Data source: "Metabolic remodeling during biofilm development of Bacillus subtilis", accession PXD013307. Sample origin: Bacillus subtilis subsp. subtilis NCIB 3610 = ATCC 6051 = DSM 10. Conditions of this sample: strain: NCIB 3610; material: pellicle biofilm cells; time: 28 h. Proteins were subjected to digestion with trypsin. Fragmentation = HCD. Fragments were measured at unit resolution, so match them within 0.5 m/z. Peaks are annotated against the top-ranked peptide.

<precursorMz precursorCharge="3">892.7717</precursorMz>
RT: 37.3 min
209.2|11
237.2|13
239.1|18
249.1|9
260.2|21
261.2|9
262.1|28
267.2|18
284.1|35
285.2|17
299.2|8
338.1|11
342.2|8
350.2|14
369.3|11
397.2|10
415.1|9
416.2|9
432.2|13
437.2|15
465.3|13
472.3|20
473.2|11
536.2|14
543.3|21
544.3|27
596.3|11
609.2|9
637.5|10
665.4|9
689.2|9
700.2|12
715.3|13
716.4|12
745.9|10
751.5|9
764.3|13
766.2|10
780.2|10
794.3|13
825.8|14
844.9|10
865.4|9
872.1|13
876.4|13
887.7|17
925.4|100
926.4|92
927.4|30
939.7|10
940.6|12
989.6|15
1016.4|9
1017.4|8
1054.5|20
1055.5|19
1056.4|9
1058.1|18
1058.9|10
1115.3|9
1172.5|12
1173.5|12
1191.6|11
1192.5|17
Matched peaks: b2 262.1; y4 416.2; b4-18 432.2; b6 700.2; y7 715.3; y15^2+ 825.8; b15^2+ 876.4; y9 925.4; y17^2+ 939.7; y10 1054.5; y11 1191.6
ID: NM(+15.99)TSIHVIDC(+57.02)IGQHEPINNAGIAR
ID confidence: 99%
Elemental formula: C111H182N36O37S2 | Calculated mass: 2675.2908 Da | Share of listed intensity explained: 24% | Backbone bonds with an ion: 9 of 23 | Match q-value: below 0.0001 | Protein: HTH-type transcriptional regulator PchR (pchR, P40762) | Location: 46-69 | Taxon: Bacillus subtilis